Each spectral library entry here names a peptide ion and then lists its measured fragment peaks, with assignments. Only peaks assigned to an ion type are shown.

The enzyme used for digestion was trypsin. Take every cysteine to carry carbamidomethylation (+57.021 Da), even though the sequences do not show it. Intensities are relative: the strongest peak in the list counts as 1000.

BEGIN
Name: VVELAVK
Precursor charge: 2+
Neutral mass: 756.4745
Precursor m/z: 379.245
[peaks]
* 72.081 | 1000 <imm. V>
* 84.045 | 27 <imm. E-H2O>
* 84.081 | 136 <imm. K-NH3>
* 86.097 | 540 <imm. L/I>
* 102.055 | 31 <imm. E>
* 129.102 | 238 <y1-H2O>
* 130.086 | 122 <y1-NH3>
* 143.118 | 147 <int(AV-CO)>
* 147.113 | 222 <y1>
* 171.114 | 35 <int(AV)>
* 171.149 | 680 <a2>
* 185.129 | 26 <int(LA)>
* 199.144 | 181 <b2>
* 201.124 | 31 <int(VE-CO)>
* 215.140 | 30 <int(EL-CO)>
* 229.119 | 34 <int(VE)>
* 243.134 | 34 <int(EL)>
* 246.181 | 94 <y2>
* 296.162 | 31 <int(ELA-H2O)>
* 314.171 | 127 <int(ELA)>
* 317.218 | 92 <y3>
* 413.239 | 77 <int(VELA)>
* 430.303 | 85 <y4>
* 541.333 | 56 <y5-H2O>
* 559.345 | 315 <y5>
* 658.412 | 98 <y6>
END
Est. probability: 0.99

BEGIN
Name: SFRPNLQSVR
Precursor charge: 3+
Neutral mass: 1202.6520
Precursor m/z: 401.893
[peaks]
* 84.045 | 129 <imm. Q-NH3>
* 86.097 | 1000 <imm. L/I>
* 87.056 | 42 <imm. N>
* 101.071 | 113 <imm. Q>
* 120.081 | 185 <imm. F>
* 158.092 | 58 <y1-NH3>
* 175.119 | 324 <y1>
* 187.107 | 40 <int(SV)>
* 207.113 | 247 <a2>
* 235.108 | 40 <b2>
* 274.187 | 49 <y2>
* 301.656 | 41 <b5(2+)>
* 315.166 | 88 <int(QSV)>
* 358.197 | 51 <b6(2+)>
* 361.219 | 372 <y3>
* 391.209 | 74 <b3>
* 471.262 | 48 <y4-H2O>
* 472.252 | 130 <y4-NH3>
* 476.769 | 55 <y8-NH3(2+)>
* 485.282 | 148 <y8(2+)>
* 489.276 | 211 <y4>
* 558.820 | 75 <y9(2+)>
* 602.302 | 314 <b5>
* 687.397 | 101 <a6>
* 715.385 | 60 <b6>
END
Est. probability: 0.99

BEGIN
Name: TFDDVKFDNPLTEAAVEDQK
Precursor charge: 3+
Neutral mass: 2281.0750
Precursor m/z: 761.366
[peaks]
* 171.113 | 70 <int(AV)>
* 187.144 | 73 <int(LT-CO)>
* 201.123 | 79 <int(VE-CO)>
* 215.140 | 113 <int(LT)>
* 221.128 | 874 <a2>
* 229.118 | 74 <int(VE)>
* 231.097 | 95 <int(TE)>
* 249.123 | 336 <b2>
* 257.160 | 90 <y2-H2O>
* 258.144 | 190 <y2-NH3>
* 275.171 | 247 <y2>
* 302.135 | 91 <int(TEA)>
* 364.148 | 76 <b3>
* 373.172 | 76 <y3-NH3>
* 390.199 | 172 <y3>
* 479.176 | 127 <b4>
* 505.240 | 78 <int(KFDN)>
* 519.240 | 265 <y4>
* 533.229 | 67 <b9-NH3(2+)>
* 541.741 | 102 <b9(2+)>
* 578.243 | 99 <b5>
* 590.269 | 131 <b10(2+)>
* 618.310 | 380 <y5>
* 688.322 | 65 <b6-H2O>
* 689.346 | 430 <y6>
* 697.336 | 66 <b12(2+)>
* 752.855 | 91 <b13-H2O(2+)>
* 853.408 | 68 <b7>
* 871.423 | 71 <y8-H2O>
* 889.431 | 375 <y8>
* 968.429 | 88 <b8>
* 990.474 | 1000 <y9>
* 1017.494 | 65 <y18(2+)>
* 1082.479 | 883 <b9>
END
Est. probability: 0.99

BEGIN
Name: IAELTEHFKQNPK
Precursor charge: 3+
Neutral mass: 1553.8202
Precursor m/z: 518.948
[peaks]
* 110.072 | 95 <imm. H>
* 120.081 | 74 <imm. F>
* 129.102 | 274 <y1-H2O>
* 147.113 | 112 <y1>
* 157.133 | 513 <a2>
* 173.092 | 79 <int(AE-CO)>
* 185.128 | 422 <b2>
* 201.088 | 133 <int(AE)>
* 215.139 | 113 <int(LT)>
* 226.154 | 94 <y2-H2O>
* 244.166 | 284 <y2>
* 314.171 | 75 <b3>
* 358.207 | 76 <y3>
* 449.746 | 136 <y7(2+)>
* 486.264 | 82 <y4>
* 514.271 | 30 <y8(2+)>
* 555.785 | 30 <y9-H2O(2+)>
* 564.793 | 261 <y9(2+)>
* 614.365 | 133 <y5>
* 621.334 | 356 <y10(2+)>
* 676.851 | 257 <y11-H2O(2+)>
* 685.856 | 605 <y11(2+)>
* 712.361 | 70 <y12-H2O(2+)>
* 712.859 | 100 <y12-NH3(2+)>
* 721.375 | 1000 <y12(2+)>
* 761.433 | 152 <y6>
* 898.490 | 134 <y7>
* 1027.520 | 60 <y8>
END
Est. probability: 0.99

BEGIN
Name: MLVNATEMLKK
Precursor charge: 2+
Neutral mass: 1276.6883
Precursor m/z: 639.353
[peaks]
* 102.055 | 140 <imm. E>
* 104.053 | 219 <imm. M>
* 129.102 | 1000 <y1-H2O>
* 130.086 | 238 <y1-NH3>
* 147.113 | 467 <y1>
* 217.137 | 909 <a2>
* 245.131 | 712 <b2>
* 275.207 | 104 <y2>
* 344.198 | 113 <b3>
* 517.286 | 123 <y9(2+)>
* 749.414 | 142 <y6>
* 820.462 | 186 <y7>
* 934.503 | 473 <y8>
* 1015.547 | 112 <y9-H2O>
* 1033.563 | 379 <y9>
END
Est. probability: 0.99

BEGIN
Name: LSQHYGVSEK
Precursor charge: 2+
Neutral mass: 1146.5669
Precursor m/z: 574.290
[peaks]
* 84.045 | 97 <imm. E-H2O>
* 84.081 | 486 <imm. K-NH3>
* 86.097 | 706 <imm. L/I>
* 101.071 | 269 <imm. Q>
* 110.071 | 425 <imm. H>
* 129.102 | 1000 <y1-H2O>
* 130.086 | 356 <y1-NH3>
* 136.076 | 60 <imm. Y>
* 147.112 | 691 <y1>
* 173.129 | 155 <a2>
* 201.123 | 201 <b2>
* 276.157 | 70 <y2>
* 363.186 | 167 <y3>
* 410.204 | 215 <y7(2+)>
* 465.223 | 100 <y8-H2O(2+)>
* 465.722 | 269 <y8-NH3(2+)>
* 466.236 | 178 <b4>
* 517.747 | 531 <y9(2+)>
* 519.278 | 259 <y5>
* 682.333 | 305 <y6>
* 785.406 | 61 <b7>
* 819.405 | 355 <y7>
* 1034.501 | 62 <y9>
END
Est. probability: 0.99